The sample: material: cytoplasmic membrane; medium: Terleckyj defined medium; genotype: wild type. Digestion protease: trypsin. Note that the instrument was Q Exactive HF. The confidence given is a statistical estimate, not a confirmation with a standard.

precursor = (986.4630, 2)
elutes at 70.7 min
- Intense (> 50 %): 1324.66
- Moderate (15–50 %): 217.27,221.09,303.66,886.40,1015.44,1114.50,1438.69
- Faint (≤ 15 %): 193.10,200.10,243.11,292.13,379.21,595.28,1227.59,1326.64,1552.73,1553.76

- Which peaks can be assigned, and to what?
  * 379.21 = y3+ +GFR
* 595.28 = y5+ +SE
* 886.40 = y7+ +YQ
* 1015.44 = y8+ +E
* 1114.50 = y9+ +V
* 1227.59 = y10+ +I
* 1324.66 = y11+ +P
* 1438.69 = y12+ +N
* 1552.73 = y13+ +N
* 221.09 = b2+ +GY
* 292.13 = b3+ +A
* 193.10 = a2+
* 200.10 = internal-AQ
* 243.11 = internal-QN

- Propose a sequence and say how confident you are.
  #1 GYAQNNPIVEYQSEGFR, confident